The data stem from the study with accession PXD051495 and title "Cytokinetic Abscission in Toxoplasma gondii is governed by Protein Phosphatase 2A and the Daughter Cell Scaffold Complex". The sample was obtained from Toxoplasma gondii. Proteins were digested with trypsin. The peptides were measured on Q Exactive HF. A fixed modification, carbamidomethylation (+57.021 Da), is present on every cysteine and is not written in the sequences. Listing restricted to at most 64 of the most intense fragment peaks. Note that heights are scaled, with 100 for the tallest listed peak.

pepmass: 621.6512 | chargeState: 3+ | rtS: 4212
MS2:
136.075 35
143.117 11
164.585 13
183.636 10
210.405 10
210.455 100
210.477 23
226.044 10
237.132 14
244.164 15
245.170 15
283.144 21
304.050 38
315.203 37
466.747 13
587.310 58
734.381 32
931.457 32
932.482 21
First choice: YFDVHVGLPTFGGSAPAK (60%)
Neutral mass: 1861.932 Da
Assigned peaks: 136.075 -> Y immonium | 237.132 -> int. VH | 283.144 -> a(2)+ | 315.203 -> y(3)+ | 466.747 -> y(10)++ | 587.310 -> y(7)+ | 734.381 -> y(8)+ | 931.457 -> b(8)+ | 932.482 -> y(10)+